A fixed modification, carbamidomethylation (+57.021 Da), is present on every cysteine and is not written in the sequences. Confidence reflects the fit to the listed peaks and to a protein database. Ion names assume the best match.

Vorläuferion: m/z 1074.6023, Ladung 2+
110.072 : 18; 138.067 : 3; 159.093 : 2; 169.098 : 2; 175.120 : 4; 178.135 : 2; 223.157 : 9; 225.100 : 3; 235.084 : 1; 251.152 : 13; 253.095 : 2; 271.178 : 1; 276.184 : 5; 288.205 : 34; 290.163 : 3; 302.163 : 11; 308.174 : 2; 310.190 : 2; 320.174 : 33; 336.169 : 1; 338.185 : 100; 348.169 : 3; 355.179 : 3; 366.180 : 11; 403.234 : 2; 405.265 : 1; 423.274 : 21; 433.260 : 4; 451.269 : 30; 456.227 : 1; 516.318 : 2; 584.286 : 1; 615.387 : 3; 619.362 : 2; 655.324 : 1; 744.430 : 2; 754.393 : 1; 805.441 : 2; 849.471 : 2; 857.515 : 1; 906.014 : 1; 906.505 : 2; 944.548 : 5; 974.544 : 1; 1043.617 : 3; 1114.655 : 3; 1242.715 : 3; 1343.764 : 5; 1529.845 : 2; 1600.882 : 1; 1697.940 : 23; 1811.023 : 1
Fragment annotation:
m/z 175.120: y1 +R
m/z 288.205: y2 +L
m/z 403.234: y3 +D
m/z 516.318: y4 +L
m/z 615.387: y5 +V
m/z 744.430: y6 +E
m/z 857.515: y7 +L
m/z 944.548: y8 +S
m/z 1043.617: y9 +V
m/z 1114.655: y10 +A
m/z 1242.715: y11 +Q
m/z 1343.764: y12 +T
m/z 1529.845: y13 +W
m/z 1600.882: y14 +A
m/z 1697.940: y15 +P
m/z 849.471: y15²⁺
m/z 1811.023: y16 +L
m/z 906.014: y16²⁺
m/z 974.544: y17²⁺ +H
m/z 338.185: b3 +LSH
m/z 451.269: b4 +L
m/z 619.362: b6 +PA
m/z 805.441: b7 +W
m/z 271.178: y2-NH3
m/z 320.174: b3-H2O
m/z 433.260: b4-H2O
m/z 310.190: a3
m/z 423.274: a4
m/z 169.098: int. PA
m/z 223.157: int. HL-CO
m/z 225.100: int. SH
m/z 251.152: int. HL
m/z 355.179: int. PAW
m/z 456.227: int. PAWT
m/z 584.286: int. PAWTQ
m/z 655.324: int. PAWTQA
m/z 110.072: imm(H)
m/z 159.093: imm(W)
Candidate: LSHLPAWTQAVSLEVLDLR
Reliability: near certain
Modified residues: none; Calculated mass: 2147.1739 Da; Bond coverage: 17 of 18; Organism: Homo sapiens; Observed mass: 2147.190 Da

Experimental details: Derived from Homo sapiens. Protein digestion was performed with trypsin. Fragmentation was carried out by HCD.